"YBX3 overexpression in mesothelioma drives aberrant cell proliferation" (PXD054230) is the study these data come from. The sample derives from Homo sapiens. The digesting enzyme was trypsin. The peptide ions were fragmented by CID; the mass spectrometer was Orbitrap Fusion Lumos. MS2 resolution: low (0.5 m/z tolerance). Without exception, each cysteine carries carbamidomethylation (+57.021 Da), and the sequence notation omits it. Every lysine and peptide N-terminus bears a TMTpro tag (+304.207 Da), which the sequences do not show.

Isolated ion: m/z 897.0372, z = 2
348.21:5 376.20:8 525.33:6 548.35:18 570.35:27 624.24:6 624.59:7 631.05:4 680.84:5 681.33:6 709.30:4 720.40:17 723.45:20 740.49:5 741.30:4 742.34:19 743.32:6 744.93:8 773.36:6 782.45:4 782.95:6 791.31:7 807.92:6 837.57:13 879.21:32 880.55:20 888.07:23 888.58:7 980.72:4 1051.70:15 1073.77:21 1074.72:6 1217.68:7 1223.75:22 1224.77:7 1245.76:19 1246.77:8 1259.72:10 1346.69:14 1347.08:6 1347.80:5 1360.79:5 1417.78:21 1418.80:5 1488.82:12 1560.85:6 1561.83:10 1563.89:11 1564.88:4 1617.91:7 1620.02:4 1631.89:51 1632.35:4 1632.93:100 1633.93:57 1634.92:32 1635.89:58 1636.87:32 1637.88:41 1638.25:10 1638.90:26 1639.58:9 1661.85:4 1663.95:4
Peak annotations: 888.07 precursor-H2O++; 1417.78 y8; 742.34 b5; 1245.76 b7; 548.35 y2; 1051.70 y4; 1346.69 y7; 1259.72 y6; 1246.77 b7 iso1; 376.20 b1; 1217.68 a7; 743.32 b5 iso1; 1418.80 y8 iso1; 348.21 a1; 980.72 y3
Suggested sequence: AASGEAKPK with a sodium ion in place of a proton (+21.982 Da) (unlocalised)
Assignment confidence: about even